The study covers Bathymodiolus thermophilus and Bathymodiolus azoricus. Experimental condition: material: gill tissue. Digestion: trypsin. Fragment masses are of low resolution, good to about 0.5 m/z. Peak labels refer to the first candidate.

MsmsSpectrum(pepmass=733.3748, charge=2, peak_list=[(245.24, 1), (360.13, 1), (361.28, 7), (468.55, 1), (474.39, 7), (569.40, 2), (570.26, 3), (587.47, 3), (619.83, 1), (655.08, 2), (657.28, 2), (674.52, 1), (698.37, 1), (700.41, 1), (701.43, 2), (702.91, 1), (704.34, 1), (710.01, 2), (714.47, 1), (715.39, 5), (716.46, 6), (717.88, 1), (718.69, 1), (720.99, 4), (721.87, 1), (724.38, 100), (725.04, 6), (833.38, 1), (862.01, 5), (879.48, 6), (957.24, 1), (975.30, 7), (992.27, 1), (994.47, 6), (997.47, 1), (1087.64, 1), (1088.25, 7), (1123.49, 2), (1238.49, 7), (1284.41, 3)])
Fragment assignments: 724.38 = p-H2O(2+), 361.28 = y3, 975.30 = b8-NH3, 1238.49 = y10, 474.39 = y4, 716.46 = y6, 994.47 = y8, 570.26 = b5-NH3, 587.47 = y5
Likeliest peptide: QVDEDYEIITLK, very high
Mods: none | Precursor error: +0.2 ppm | Intensity explained: 68% | Backbone bonds with an ion: 6 of 11 | Measured neutral mass: 1464.735 Da | Residues the ladder does not order: Q1-V2, D3-E4, D5-Y6, T10-K12